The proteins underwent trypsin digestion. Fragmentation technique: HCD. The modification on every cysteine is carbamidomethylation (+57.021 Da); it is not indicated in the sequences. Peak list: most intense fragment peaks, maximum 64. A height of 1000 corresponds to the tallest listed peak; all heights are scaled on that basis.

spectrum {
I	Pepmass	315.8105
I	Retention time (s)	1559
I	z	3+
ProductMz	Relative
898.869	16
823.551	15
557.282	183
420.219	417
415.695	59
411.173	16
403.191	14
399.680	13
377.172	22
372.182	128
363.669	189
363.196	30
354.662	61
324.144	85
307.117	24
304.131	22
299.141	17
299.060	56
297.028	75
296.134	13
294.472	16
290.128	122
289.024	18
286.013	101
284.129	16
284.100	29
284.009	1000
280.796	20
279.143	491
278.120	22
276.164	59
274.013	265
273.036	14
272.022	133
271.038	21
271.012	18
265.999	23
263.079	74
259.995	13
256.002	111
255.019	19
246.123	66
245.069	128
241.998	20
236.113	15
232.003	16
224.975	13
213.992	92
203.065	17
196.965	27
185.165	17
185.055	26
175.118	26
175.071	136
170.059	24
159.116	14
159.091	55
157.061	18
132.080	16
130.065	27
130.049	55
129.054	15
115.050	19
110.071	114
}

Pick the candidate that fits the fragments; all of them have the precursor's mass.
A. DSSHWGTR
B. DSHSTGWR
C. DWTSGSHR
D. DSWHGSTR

D - DSWHGSTR.

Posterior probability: 99%
Identified fragments:
110.071 H immonium
159.091 W immonium
175.071 a2
175.118 y1
185.055 b2-H2O
203.065 b2
276.164 y2
279.143 y5(2+)
363.196 y3
363.669 y6-NH3(2+)
372.182 y6(2+)
403.191 y4-NH3
411.173 internal-SWH
415.695 y7(2+)
420.219 y4
557.282 y5